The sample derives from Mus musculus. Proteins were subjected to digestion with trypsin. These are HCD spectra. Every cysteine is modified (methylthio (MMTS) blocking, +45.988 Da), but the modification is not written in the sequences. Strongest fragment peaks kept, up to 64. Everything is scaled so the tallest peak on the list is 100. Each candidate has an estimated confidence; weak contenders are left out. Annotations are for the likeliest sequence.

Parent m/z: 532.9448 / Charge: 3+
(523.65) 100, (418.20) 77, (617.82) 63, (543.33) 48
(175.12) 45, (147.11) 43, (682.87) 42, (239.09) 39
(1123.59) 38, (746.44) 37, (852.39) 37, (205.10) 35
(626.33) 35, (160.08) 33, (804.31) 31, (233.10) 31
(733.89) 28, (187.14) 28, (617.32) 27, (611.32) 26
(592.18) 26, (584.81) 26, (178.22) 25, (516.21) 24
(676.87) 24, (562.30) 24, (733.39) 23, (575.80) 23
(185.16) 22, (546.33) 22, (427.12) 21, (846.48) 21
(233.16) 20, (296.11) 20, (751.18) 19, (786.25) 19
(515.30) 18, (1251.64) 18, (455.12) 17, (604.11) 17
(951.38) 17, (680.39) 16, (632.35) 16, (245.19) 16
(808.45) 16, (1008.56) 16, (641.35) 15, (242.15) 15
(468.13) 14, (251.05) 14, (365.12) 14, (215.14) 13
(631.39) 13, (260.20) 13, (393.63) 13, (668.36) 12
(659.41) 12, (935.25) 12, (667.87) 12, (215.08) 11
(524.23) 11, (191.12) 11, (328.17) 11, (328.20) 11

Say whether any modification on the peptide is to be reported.
Modifications to report: none.

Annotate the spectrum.
147.11 (y1) | 260.20 (y2) | 543.33 (y4) | 680.39 (y5) | 808.45 (y6) | 1008.56 (y8) | 1123.59 (y9) | 562.30 (y9++) | 1251.64 (y10) | 626.33 (y10++) | 682.87 (y11++) | 733.39 (y12++) | 233.10 (b2) | 617.32 (y10-H2O++) | 617.82 (y10-NH3++) | 215.08 (b2-H2O) | 328.17 (b3-H2O) | 205.10 (a2) | 733.89 (y12++ iso1)

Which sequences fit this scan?
MTIQDSLQHPWIK (confidence 99%)

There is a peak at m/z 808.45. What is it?
Identity of m/z 808.45: y6 - the last 6 residues (QHPWIK), charge 1+.

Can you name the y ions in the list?
y1, y2, y4, y5, y6, y8, y9, y10, y11 and y12.

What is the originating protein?
Death-associated protein kinase 1 (Dapk1, Q80YE7), residues 264 to 276.